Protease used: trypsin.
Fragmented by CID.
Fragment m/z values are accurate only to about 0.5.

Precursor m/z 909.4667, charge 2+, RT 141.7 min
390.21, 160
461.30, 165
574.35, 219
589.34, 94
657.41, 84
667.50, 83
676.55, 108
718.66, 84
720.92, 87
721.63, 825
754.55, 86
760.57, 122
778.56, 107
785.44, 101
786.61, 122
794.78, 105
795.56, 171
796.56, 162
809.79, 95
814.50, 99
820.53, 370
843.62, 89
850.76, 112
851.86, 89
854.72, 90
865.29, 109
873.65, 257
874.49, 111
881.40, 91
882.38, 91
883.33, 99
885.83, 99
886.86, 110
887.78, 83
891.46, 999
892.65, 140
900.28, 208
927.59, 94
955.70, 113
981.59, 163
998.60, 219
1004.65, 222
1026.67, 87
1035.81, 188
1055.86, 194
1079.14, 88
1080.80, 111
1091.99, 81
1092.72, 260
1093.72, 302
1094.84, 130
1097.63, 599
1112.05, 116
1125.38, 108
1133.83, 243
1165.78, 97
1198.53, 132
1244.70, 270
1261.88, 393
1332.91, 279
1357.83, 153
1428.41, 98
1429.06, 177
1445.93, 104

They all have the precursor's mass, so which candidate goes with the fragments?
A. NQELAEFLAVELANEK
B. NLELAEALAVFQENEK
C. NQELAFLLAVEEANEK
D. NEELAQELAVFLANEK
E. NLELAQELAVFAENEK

D
b and y ions matched to peaks: 9 for A, 6 for B, 5 for C, 18 for D and 3 for E.

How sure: 99%
Ion assignments:
- y8, 891.46
- y6, 721.63
- b10, 1097.63
- y11, 1261.88
- y7, 820.53
- y12, 1332.91
- b11, 1244.70
- y10, 1133.83
- y9, 1004.65
- b9, 998.60
- y5, 574.35
- y4, 461.30
- b9-NH3, 981.59
- y3, 390.21
- b12, 1357.83
- y8 13C, 892.65
- y13, 1445.93
- b7, 814.50
- b8, 927.59
- a6, 657.41